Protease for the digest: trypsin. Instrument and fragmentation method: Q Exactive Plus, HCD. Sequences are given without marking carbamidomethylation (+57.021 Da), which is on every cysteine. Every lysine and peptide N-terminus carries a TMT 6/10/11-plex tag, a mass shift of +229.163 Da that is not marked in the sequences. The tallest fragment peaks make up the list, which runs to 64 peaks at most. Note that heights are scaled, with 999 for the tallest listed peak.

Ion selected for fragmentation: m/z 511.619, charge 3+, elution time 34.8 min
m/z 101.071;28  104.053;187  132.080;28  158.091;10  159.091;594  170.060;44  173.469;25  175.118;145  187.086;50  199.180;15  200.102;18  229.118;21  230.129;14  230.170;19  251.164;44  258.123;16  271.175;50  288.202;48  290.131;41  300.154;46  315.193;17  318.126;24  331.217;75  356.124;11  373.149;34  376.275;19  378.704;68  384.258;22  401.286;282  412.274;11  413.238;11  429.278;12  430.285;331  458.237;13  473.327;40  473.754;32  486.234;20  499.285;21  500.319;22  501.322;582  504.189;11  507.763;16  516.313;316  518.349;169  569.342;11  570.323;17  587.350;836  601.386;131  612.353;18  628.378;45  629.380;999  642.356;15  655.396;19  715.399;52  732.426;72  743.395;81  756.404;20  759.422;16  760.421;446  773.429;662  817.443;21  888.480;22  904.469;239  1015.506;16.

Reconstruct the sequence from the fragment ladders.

Precursor neutral mass is 1531.835 Da (m/z 511.619, charge state 3+).

Take water plus a proton (19.018) as the start and read the y series from the C-terminus:
y1 175.118: +156.100 = R
y2 288.202: +113.084 = L/I
y3 401.286: +113.084 = L/I
y4 516.313: +115.027 = D
y5 587.350: +71.037 = A
y6 773.429: +186.079 = W
y7 904.469: +131.040 = M
Between the last y ion and the whole peptide (MH+): 628.37 = an unassigned stretch

b-ion series, N-terminus onward, starting at 1.007 (a proton):
b1 331.217: +330.210 = T with the terminal +229.16
b2 430.285: +99.068 = V
b3 501.322: +71.037 = A
b4 629.380: +128.058 = Q
b5 760.421: +131.041 = M

The peptide TVAQMWADLIR is the match, with a theoretical mass of 1531.838 Da. Telling L from I takes more than these masses.

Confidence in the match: 99%
Peak labels: 629.38 b4+; 587.35 y5+; 773.43 y6+; 159.09 imm(W); 501.32 b3+; 760.42 b5+; 430.29 b2+; 516.31 y4+; 401.29 y3+; 904.47 y7+; 104.05 imm(M); 175.12 y1+; 601.39 a4+; 743.40 b5-NH3+; 331.22 b1+; 732.43 a5+; 378.70 y6-NH3++; 271.18 y2-NH3+; 288.20 y2+; 300.15 int ADL; 290.13 int MW-CO; 473.33 a3+; 373.15 int WAD; 101.07 imm(Q); 318.13 int MW; 384.26 y3-NH3+; 499.29 y4-NH3+; 229.12 int DL; 756.40 y6-NH3+; 486.23 int WADL; 230.17 tag ion; 612.35 b4-NH3+; 200.10 int AQ; 570.32 y5-NH3+; 507.76 y8-H2O++; 258.12 int WA; 1015.51 y8-NH3+; 230.13 int WA-CO; 412.27 b2-H2O+; 569.34 y5-H2O+; 504.19 int MWAD; 413.24 int ADLI; 158.09 y1-NH3+